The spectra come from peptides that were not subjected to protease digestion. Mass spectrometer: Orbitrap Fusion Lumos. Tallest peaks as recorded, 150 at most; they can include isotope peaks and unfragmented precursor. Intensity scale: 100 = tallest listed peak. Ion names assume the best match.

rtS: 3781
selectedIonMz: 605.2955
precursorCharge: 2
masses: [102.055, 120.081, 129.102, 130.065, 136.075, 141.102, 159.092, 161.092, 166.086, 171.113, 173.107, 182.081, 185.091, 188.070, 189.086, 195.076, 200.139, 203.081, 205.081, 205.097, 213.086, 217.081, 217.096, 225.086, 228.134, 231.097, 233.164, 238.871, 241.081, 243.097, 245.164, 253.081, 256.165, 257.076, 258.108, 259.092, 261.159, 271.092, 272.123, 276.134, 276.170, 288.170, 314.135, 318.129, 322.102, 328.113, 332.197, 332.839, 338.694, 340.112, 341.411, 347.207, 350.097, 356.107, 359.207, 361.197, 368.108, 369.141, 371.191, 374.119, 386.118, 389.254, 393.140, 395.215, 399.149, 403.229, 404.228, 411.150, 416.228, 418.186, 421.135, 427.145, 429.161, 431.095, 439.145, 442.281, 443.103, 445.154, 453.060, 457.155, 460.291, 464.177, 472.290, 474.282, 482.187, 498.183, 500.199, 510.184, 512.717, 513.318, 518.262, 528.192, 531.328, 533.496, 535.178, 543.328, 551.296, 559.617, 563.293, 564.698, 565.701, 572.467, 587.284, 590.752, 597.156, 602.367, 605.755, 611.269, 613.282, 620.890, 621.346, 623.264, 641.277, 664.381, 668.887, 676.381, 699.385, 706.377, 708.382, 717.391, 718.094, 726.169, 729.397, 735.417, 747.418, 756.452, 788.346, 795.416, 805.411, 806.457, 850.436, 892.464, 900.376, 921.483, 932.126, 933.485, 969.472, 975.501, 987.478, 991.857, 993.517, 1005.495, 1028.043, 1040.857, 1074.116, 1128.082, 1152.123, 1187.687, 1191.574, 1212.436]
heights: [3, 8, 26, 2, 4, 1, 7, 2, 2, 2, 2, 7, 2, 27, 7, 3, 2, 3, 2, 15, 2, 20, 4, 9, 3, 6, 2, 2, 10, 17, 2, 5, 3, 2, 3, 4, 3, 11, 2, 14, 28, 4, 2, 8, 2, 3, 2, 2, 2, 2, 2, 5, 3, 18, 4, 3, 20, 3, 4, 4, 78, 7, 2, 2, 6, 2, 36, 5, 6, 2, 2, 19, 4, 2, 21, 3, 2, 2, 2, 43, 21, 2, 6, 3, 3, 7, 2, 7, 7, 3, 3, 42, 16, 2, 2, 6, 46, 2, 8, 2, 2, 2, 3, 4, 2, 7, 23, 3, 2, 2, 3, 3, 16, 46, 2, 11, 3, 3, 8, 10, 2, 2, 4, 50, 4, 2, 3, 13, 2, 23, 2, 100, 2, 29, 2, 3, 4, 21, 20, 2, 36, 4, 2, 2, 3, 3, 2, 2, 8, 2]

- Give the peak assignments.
    892.464 y7
  993.517 y8
  975.501 y8-18
  987.478 b9-18
  217.081 b2
  205.097 y1
  795.416 y6
  318.129 b3
  120.081 immonium F
  708.382 y5
  159.092 immonium W
  189.086 a2
  1005.495 b9
  361.197 y2
  102.055 immonium E
  621.346 y4
  474.282 y3
  272.123 internal-PSS

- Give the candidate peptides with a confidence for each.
  SETPSSFLRW (prob. 90%)

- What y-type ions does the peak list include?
  y1, y2, y3, y4, y5, y6, y7 and y8.

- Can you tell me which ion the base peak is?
  The m/z 892.464 peak is y7, meaning the last 7 residues (PSSFLRW), charge 1+.

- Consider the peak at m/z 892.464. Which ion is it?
  Peak at m/z 892.464, assigned y7: the last 7 residues (PSSFLRW), charge 1+.

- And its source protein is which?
  Hyaluronan synthase 1 (HAS1, Q92839), residues 363 to 372.